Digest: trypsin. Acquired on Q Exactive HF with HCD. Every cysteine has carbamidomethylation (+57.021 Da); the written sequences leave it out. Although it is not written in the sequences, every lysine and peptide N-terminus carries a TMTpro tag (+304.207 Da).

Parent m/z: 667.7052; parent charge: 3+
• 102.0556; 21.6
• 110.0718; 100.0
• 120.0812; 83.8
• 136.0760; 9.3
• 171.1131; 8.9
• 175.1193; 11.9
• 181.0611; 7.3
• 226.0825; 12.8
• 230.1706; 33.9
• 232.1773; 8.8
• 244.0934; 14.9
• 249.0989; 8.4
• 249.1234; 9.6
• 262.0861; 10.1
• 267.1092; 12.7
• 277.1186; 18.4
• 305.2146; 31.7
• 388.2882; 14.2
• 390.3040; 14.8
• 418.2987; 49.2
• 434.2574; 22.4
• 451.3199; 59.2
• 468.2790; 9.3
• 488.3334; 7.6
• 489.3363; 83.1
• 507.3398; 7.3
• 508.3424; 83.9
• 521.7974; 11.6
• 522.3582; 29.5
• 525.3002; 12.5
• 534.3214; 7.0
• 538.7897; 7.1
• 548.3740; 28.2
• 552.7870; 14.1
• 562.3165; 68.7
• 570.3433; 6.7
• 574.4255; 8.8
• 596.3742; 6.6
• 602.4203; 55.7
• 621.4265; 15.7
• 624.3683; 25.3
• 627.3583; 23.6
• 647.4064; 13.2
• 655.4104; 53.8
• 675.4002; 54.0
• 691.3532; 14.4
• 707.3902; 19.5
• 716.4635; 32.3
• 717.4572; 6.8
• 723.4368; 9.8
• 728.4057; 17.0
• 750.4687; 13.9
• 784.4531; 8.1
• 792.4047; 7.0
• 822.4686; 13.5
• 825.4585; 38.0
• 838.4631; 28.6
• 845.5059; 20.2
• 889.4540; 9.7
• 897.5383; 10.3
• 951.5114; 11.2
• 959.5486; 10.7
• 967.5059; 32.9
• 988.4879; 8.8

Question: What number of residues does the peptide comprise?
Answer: Its length is 12 residues.

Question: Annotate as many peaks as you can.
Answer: 451.3199 [y(1) +K] | 522.3582 [y(2) +A] | 621.4265 [y(3) +V] | 750.4687 [y(4) +E] | 897.5383 [y(5) +F] | 468.2790 [b(1) +Y] | 525.3002 [b(2) +G] | 624.3683 [b(3) +V] | 723.4368 [b(4) +V] | 838.4631 [b(5) +D] | 967.5059 [b(6) +E] | 552.7870 [b(7)++ +H] | 596.3742 [a(3)] | 102.0556 [Imm-E] | 110.0718 [Imm-H] | 120.0812 [Imm-F] | 136.0760 [Imm-Y] | 305.2146 [whole tag]

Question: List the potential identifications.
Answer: YGVVDEHFEVAK
Est. probability: 0.99

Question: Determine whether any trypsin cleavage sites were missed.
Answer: No, none.

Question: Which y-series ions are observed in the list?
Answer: y1, y2, y3, y4 and y5.